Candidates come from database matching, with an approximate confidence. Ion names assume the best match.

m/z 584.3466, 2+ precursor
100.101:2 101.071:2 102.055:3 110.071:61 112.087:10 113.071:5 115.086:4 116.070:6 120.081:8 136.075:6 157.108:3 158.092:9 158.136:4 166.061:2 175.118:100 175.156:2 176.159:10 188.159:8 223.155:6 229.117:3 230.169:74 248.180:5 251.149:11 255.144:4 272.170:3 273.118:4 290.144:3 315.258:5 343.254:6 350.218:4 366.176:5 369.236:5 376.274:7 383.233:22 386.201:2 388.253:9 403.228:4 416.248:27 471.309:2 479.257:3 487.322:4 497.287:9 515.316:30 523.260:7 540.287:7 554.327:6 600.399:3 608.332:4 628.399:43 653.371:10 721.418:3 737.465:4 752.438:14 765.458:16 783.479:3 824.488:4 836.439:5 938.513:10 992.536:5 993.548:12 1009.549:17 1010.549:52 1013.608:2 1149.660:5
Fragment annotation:
- 175.118: y1 +R
- 290.144: y2 +D
- 403.228: y3 +I
- 540.287: y4 +H
- 653.371: y5 +I
- 752.438: y6 +V
- 416.248: b1 +(tmt)-W
- 515.316: b2 +V
- 628.399: b3 +I
- 765.458: b4 +H
- 383.233: b4^2+
- 497.287: b6^2+ +ID
- 157.108: y1-H2O
- 158.092: y1-NH3
- 273.118: y2-NH3
- 386.201: y3-NH3
- 523.260: y4-NH3
- 388.253: a1
- 487.322: a2
- 600.399: a3
- 737.465: a4
- 223.155: internal IH-CO
- 229.117: internal ID
- 251.149: internal IH
- 350.218: internal VIH
- 366.176: internal HID
- 479.257: internal IHID
- 110.071: H immonium
- 112.087: R-NH3 immonium
- 230.169: intact tag
Rank 1: (tmt)-WVIHIDR (confidence 99%)
Formula: C52[13C]4H87N14[15N]O12
Monoisotopic mass: 1166.6763 Da
Backbone bonds with an ion: 6 of 6
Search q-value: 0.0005
Protein: KOW domain-containing protein (NEMVEDRAFT_v1g236320, A7RGT2)
Position in protein: 78-84
Measured neutral mass: 1166.679 Da
Residues the ladder does not order: none

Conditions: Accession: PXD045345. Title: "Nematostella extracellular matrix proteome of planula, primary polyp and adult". Organism: Nematostella vectensis. Sample details: material: decellularized mesoglea (extracellular matrix). The protease here was trypsin. Which instrument? Q Exactive.